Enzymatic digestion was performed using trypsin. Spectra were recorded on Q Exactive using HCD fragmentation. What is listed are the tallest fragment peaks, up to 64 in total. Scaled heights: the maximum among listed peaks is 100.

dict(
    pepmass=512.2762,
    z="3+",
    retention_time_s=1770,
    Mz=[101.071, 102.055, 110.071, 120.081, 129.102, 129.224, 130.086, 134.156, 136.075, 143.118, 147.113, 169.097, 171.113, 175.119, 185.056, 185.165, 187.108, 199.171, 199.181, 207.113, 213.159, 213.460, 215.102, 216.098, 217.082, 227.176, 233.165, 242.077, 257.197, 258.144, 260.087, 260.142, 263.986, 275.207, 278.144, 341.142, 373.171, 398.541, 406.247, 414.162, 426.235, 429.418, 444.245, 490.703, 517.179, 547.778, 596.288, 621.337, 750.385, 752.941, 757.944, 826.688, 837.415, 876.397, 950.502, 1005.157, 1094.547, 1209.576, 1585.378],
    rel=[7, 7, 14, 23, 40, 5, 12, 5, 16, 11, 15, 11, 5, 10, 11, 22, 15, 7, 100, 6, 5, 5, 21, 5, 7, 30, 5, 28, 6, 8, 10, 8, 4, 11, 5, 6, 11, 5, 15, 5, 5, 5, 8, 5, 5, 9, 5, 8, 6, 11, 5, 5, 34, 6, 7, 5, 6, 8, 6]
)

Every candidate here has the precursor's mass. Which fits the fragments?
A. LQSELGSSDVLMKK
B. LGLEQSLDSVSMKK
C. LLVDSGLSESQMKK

Choice C, LLVDSGLSESQMKK. Series b and y, matched ions: 3 for A, 4 for B and 11 for C.

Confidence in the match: 0.99
Identified fragments:
199.181 → a2
129.102 → y1-H2O
837.415 → y7
227.176 → b2
242.077 → int. DSG-H2O
147.113 → y1
406.247 → y3
130.086 → y1-NH3
275.207 → y2
373.171 → int. DSGL
260.087 → int. DSG
547.778 → y10^2+
1209.576 → y11
258.144 → int. SGL
621.337 → y5
950.502 → y8
102.055 → imm(E)
101.071 → imm(Q)
750.385 → y6
1094.547 → y10
257.197 → y2-H2O
596.288 → y11-H2O^2+